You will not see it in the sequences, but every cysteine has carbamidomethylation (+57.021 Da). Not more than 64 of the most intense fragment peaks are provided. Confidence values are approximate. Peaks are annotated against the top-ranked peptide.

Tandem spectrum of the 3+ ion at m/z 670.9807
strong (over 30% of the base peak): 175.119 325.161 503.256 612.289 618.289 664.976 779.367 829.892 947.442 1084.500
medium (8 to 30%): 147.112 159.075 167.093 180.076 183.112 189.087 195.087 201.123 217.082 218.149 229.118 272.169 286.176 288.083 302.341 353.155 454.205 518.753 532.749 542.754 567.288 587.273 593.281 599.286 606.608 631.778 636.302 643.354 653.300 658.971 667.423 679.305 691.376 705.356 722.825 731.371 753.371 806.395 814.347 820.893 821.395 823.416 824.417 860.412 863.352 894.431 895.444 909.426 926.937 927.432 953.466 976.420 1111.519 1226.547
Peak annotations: 175.12 is y1, 503.26 is y4, 618.29 is y5, 731.37 is y6, 860.41 is y7, 947.44 is y8, 1084.50 is y9, 542.75 is y9++, 679.31 is y11++, 722.83 is y12++, 779.37 is y13++, 829.89 is y14++, 599.29 is y15+++, 926.94 is y16++, 159.08 is b2, 353.16 is b4, 454.21 is b5, 567.29 is b6, 814.35 is b8, 927.43 is b9, 532.75 is b10++, 820.89 is y14-H2O++, 636.30 is b7-H2O, 909.43 is b9-H2O, 631.78 is b12-H2O++, 325.16 is a4, 664.98 is precursor-H2O+++, 167.09 is int. GH-CO, 183.11 is int. IS-H2O, 189.09 is int. SE-CO, 195.09 is int. GH, 201.12 is int. IS, 217.08 is int. SE, 229.12 is int. LD, 821.40 is y14-H2O++ iso1
Best hit: SAGHTISCIHSELDQAER - about even / SAGHTLSCIHSELDQAER - about even
Mass alone cannot separate the I and L versions.

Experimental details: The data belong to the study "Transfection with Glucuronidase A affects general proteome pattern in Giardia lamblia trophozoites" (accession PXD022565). Sampled organism(s): Giardia duodenalis assemblage B. The sample: strain: WBC6; material: trophozoites; genotype: wild type (untransfected); medium: modified TYI-S-33. Protein digestion was performed with trypsin. Data were collected with HCD fragmentation on Q Exactive HF.